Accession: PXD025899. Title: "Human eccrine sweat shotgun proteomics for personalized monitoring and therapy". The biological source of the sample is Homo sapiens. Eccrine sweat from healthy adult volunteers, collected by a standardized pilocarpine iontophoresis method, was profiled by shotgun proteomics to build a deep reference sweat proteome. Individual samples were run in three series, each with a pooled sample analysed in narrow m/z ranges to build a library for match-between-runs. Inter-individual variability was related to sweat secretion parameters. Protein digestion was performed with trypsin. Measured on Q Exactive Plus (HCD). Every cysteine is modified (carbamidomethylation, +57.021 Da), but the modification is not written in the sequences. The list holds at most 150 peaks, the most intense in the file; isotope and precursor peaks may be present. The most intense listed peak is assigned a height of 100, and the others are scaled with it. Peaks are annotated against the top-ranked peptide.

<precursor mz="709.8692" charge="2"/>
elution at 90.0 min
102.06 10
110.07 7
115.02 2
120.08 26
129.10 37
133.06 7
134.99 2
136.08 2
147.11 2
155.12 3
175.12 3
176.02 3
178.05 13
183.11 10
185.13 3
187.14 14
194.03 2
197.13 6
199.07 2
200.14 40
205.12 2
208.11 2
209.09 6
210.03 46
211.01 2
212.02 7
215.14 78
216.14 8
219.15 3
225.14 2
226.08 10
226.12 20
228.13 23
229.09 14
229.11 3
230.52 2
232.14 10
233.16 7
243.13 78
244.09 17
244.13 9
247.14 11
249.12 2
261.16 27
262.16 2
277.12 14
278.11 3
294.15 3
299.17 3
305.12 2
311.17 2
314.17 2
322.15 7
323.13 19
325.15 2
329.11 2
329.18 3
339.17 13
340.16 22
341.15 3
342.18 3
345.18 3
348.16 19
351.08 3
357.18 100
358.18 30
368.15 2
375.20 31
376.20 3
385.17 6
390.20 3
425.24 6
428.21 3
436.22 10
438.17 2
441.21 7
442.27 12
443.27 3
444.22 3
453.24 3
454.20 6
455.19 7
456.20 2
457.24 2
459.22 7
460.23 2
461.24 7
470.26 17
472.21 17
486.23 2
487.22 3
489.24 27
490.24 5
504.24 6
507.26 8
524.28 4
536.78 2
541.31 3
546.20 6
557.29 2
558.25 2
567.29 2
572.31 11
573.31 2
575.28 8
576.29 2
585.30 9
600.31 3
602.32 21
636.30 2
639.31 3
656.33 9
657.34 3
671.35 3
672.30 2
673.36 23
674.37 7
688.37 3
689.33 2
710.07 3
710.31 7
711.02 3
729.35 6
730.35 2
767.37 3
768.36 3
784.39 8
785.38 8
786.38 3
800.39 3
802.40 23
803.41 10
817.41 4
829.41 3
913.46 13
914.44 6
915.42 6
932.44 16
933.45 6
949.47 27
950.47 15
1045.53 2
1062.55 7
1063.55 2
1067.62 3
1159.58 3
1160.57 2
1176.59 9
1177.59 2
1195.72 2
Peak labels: 133.06 (y1), 261.16 (y2), 375.20 (y3), 489.24 (y4), 602.32 (y5), 673.36 (y6), 802.40 (y7), 949.47 (y8), 1062.55 (y9), 1176.59 (y10), 243.13 (b2), 357.18 (b3), 470.26 (b4), 817.41 (b7), 472.21 (y4-NH3), 585.30 (y5-NH3), 656.33 (y6-NH3), 784.39 (y7-H2O), 785.38 (y7-NH3), 932.44 (y8-NH3), 1045.53 (y9-NH3), 1159.58 (y10-NH3), 339.17 (b3-H2O), 600.31 (b5-NH3), 729.35 (b6-NH3), 800.39 (b7-NH3), 913.46 (b8-NH3), 215.14 (a2), 329.18 (a3), 442.27 (a4), 185.13 (int. AL), 200.14 (int. NL-CO), 226.08 (int. EN-H2O), 228.13 (int. NL), 229.09 (int. NN), 244.09 (int. EN), 249.12 (int. FE-CO), 277.12 (int. FE), 299.17 (int. ALN), 314.17 (int. EAL), 342.18 (int. LNN), 348.16 (int. FEA), 390.20 (int. LFE), 428.21 (int. EALN), 461.24 (int. LFEA), 504.24 (int. ENLF), 102.06 (imm E), 120.08 (imm F), 216.14 (a2 iso1), 244.13 (b2 iso1), 262.16 (y2 iso1), 376.20 (y3 iso1), 443.27 (a4 iso1), 490.24 (y4 iso1), 657.34 (y6-NH3 iso1), 674.37 (y6 iso1), 730.35 (b6-NH3 iso1), 786.38 (y7-NH3 iso1), 803.41 (y7 iso1), 933.45 (y8-NH3 iso1), 950.47 (y8 iso1), 1063.55 (y9 iso1), 1177.59 (y10 iso1)
Candidate peptides:
  LENLFEALNNKN, very high
Calculated mass: 1417.7201 Da; Explained intensity: 63%; Bond coverage: 10 of 11; Neutral mass: 1417.724 Da; Termini: one end was not made by the enzyme; Residues whose order the peaks leave open: L1-E2